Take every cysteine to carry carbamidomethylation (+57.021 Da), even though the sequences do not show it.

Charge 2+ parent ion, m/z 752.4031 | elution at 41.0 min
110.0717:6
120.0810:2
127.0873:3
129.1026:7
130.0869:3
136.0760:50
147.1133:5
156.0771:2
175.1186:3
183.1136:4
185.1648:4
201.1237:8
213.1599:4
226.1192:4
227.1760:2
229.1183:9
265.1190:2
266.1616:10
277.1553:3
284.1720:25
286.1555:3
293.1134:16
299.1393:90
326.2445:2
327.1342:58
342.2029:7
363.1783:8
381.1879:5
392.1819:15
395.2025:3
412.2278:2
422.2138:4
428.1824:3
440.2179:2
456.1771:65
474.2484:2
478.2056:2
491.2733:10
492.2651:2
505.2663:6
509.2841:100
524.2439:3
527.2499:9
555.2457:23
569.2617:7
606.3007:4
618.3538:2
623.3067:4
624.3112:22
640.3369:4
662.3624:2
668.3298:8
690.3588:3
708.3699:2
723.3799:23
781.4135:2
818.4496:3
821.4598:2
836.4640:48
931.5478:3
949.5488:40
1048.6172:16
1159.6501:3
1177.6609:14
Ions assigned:
147.1133: y1
284.1720: y2
412.2278: y3
509.2841: y4
624.3112: y5
723.3799: y6
836.4640: y7
949.5488: y8
1048.6172: y9
1177.6609: y10
327.1342: b2
456.1771: b3
555.2457: b4
668.3298: b5
781.4135: b6
129.1026: y1-H2O
130.0869: y1-NH3
266.1616: y2-H2O
395.2025: y3-NH3
491.2733: y4-H2O
606.3007: y5-H2O
818.4496: y7-H2O
1159.6501: y10-H2O
299.1393: a2
428.1824: a3
527.2499: a4
640.3369: a5
185.1648: VI-CO internal
201.1237: EV-CO internal
213.1599: VI internal
226.1192: PQ internal
227.1760: IL internal
229.1183: EV internal
265.1190: YE-CO internal
293.1134: YE internal
326.2445: VIL internal
342.2029: EVI internal
363.1783: PQH internal
392.1819: YEV internal
440.2179: VDPQ internal
478.2056: DPQH internal
505.2663: YEVI internal
110.0717: immonium H
136.0760: immonium Y
Candidate peptides:
1) YYEVILVDPQHK - 0.90
Mods: none | Precursor error: +9.8 ppm | Cleavages seen: 10 of 11 | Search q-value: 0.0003 | Order taken from the database: none

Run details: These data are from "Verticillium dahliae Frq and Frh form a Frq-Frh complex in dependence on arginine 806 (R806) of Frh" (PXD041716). The biological source of the sample is Verticillium dahliae JR2. Sample details: strain: JR2; material: mycelium; medium: simulated xylem medium (liquid); time: 2 days. Digest: trypsin. Mass spectrometer: Q Exactive HF. Fragmentation method: HCD.